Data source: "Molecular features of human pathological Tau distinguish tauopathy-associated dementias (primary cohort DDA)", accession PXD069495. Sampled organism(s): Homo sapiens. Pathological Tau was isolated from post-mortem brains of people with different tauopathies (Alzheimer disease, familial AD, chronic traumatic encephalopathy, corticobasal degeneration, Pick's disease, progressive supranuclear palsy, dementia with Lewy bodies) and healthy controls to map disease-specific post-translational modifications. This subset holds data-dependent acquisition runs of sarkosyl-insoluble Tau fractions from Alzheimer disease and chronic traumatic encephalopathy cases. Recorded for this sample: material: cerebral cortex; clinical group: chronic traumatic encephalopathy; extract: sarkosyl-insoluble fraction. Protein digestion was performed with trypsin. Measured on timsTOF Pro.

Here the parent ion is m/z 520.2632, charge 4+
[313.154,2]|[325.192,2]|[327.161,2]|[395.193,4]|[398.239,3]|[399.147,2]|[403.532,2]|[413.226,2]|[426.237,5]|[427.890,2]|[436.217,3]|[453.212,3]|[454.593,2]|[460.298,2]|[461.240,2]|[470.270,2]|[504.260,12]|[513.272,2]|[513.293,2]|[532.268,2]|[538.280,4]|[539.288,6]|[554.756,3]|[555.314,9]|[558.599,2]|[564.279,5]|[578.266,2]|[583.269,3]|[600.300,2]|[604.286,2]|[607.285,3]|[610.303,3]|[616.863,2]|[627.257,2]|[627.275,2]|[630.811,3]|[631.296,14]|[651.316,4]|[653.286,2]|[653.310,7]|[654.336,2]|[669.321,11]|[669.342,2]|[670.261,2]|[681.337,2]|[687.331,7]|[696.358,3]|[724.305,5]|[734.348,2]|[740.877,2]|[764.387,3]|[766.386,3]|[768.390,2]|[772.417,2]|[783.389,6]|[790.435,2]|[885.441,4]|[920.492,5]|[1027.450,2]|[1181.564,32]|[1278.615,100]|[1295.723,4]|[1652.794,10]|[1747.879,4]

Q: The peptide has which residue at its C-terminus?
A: It is arginine (R).

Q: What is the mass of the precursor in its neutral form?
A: That works out to 2077.024 Da: (m/z − 1.00728) × 4.

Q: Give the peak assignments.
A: 555.314 -> y4, 920.492 -> y7 +HLD, 504.260 -> y8^2 +S, 1181.564 -> y9 +C(pam), 1278.615 -> y10 +P, 696.358 -> y11^2 +L, 783.389 -> y13^2 +SS, 1652.794 -> y14 +S, 313.154 -> b3 +TPN, 426.237 -> b4 +L, 513.272 -> b5 +S, 600.300 -> b6 +S, 687.331 -> b7 +S, 583.269 -> b16^3, 538.280 -> y4-17, 653.310 -> y5-17, 327.161 -> y5-17^2, 766.386 -> y6-17, 630.811 -> y10-18^2, 631.296 -> y10-17^2, 1747.879 -> y15-18, 669.321 -> b7-18, 398.239 -> a4, 399.147 -> C(pam)SH internal, 453.212 -> SHLD internal

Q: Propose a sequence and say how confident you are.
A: TPNLSSSLPC(pam)SHLDSHRR, firm

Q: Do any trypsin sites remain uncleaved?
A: The enzyme failed to cut after R17, giving a count of 1.

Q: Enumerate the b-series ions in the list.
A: b3, b4, b5, b6, b7 and b16.

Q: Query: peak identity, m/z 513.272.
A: The m/z 513.272 peak is b5, meaning the first 5 residues (TPNLS), charge 1+.

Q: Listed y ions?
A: y4, y7, y8, y9, y10, y11, y13 and y14.